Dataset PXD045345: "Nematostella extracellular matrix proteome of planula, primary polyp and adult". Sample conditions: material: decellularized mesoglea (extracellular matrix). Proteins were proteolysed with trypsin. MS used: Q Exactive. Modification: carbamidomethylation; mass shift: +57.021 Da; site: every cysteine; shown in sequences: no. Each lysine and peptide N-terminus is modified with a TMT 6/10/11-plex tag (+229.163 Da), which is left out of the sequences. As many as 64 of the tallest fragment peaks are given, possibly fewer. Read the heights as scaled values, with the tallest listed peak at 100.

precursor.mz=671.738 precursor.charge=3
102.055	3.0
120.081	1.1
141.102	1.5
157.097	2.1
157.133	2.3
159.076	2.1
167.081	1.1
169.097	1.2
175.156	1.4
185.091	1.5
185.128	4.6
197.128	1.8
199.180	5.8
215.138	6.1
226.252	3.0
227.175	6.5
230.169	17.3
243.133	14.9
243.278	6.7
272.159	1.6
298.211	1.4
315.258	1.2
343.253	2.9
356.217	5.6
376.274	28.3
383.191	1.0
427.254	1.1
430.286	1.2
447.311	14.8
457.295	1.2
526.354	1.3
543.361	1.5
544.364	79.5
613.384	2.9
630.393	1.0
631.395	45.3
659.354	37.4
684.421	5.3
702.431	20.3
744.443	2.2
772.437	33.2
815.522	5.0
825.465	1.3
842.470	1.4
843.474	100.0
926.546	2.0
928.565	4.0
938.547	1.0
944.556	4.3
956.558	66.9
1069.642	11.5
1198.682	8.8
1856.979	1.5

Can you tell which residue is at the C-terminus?
That is lysine (K).

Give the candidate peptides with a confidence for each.
LSNDIALIELASPAK [secure, 99%]

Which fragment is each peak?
[(102.055, "immonium E"), (141.102, "int(PA-CO)"), (157.097, "int(SP-CO)"), (157.133, "int(IA-CO)"), (159.076, "int(AS)"), (167.081, "int(SP-H2O)"), (169.097, "int(PA)"), (185.091, "int(SP)"), (185.128, "int(IA)"), (199.180, "int(LI-CO)"), (215.138, "int(IE-CO)"), (227.175, "int(LI)"), (230.169, "intact tag"), (243.133, "int(IE)"), (272.159, "int(LAS)"), (298.211, "int(IAL)"), (315.258, "a1"), (343.253, "b1"), (356.217, "int(LIE)"), (376.274, "y1"), (427.254, "int(ALIE)"), (430.286, "b2"), (447.311, "y2"), (526.354, "y3-H2O"), (544.364, "y3"), (613.384, "y4-H2O"), (631.395, "y4"), (659.354, "b4"), (684.421, "y5-H2O"), (702.431, "y5"), (744.443, "a5"), (772.437, "b5"), (815.522, "y6"), (825.465, "b6-H2O"), (843.474, "b6"), (926.546, "y7-H2O"), (928.565, "a7"), (938.547, "b7-H2O"), (944.556, "y7"), (956.558, "b7"), (1069.642, "b8"), (1198.682, "b9")]

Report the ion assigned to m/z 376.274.
That peak, m/z 376.274, is y1: the last residue (K), charge 1+.

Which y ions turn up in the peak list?
y1, y2, y3, y4, y5, y6 and y7.